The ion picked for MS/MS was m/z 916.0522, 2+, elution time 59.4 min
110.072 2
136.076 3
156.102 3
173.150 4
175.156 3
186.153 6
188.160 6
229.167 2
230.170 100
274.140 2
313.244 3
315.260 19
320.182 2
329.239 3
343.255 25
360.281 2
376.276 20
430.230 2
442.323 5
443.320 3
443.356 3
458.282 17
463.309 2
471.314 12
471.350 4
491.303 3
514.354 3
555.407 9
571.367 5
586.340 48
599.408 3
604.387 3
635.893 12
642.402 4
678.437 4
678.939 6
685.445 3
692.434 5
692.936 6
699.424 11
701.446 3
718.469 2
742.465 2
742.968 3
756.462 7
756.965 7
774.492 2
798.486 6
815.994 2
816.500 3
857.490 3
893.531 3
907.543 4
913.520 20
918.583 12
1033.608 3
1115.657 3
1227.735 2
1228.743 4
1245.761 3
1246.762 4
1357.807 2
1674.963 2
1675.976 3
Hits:
1. [TMT6plex]-IDLAGSALSGILDK[TMT6plex]	high
Mass error: +1.7 ppm; Share of listed intensity explained: 45%; Bonds covered: 10 of 13; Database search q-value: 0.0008; Protein match: SH3 domain-containing kinase-binding protein 1 (Sh3kbp1, Q8R550); Residues: 483-496; Species: Mus musculus; Neutral mass: 1830.090 Da; Residues the ladder does not order: S6-A7, L8-S9, G10-I11
Fragment matches:
tag ion	230.170
a1	315.260
b1	343.255
y1	376.276
b2	458.282
y2	491.303
b3	571.367
y3	604.387
b4	642.402
b5	699.424
y5	774.492
b7	857.490
p-NH3 2+	907.543
y9-NH3	1115.657

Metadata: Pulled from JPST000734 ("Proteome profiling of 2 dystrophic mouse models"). Sample from Mus musculus. Sample details: strain: C57BL/6 background; material: tibialis anterior muscle; health: mixed: healthy and Duchenne muscular dystrophy models; multiplexed genotypes: wild type, mdx, mdx52 (3 mice each); fraction: IEF fraction 28. The digesting enzyme was trypsin. The fragmentation method was HCD, and the measurements were made on Q Exactive.